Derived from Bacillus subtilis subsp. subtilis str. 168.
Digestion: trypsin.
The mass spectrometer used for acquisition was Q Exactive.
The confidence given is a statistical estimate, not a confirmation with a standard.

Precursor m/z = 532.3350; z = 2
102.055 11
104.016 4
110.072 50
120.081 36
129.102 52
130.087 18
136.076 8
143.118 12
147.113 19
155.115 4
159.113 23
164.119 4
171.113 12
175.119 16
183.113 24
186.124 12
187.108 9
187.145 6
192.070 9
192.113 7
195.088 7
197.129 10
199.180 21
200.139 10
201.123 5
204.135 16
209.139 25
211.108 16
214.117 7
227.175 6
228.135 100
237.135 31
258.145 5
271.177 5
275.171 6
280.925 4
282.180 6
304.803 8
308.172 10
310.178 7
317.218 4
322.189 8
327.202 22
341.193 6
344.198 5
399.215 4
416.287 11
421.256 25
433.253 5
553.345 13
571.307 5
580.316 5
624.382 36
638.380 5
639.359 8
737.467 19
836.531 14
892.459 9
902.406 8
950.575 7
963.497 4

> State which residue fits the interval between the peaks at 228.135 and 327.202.
Between the peaks lies a gap of 99.067, matching valine (V), for which the residue mass is 99.068.

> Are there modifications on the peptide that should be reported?
No, none.

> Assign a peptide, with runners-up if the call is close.
LNVLAHVLGK
ID confidence: very strong, 99%

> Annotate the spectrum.
110.07 immonium H | 129.10 y1-H2O+ | 130.09 y1-NH3+ | 143.12 internal-LG-CO | 147.11 y1+ | 171.11 internal-LG | 186.12 y2-H2O+ | 187.11 y2-NH3+ | 200.14 a2+ | 204.14 y2+ | 209.14 internal-HV-CO | 211.11 b2-NH3+ | 214.12 internal-NV | 228.14 b2+ | 237.14 internal-HV | 308.17 internal-AHV | 310.18 b3-NH3+ | 317.22 y3+ | 322.19 internal-LAH | 327.20 b3+ | 416.29 y4+ | 421.26 internal-VLAH | 553.35 y5+ | 624.38 y6+ | 737.47 y7+ | 836.53 y8+ | 950.58 y9+

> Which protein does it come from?
2-oxoglutarate dehydrogenase E1 component (odhA, P23129), residues 252 to 261.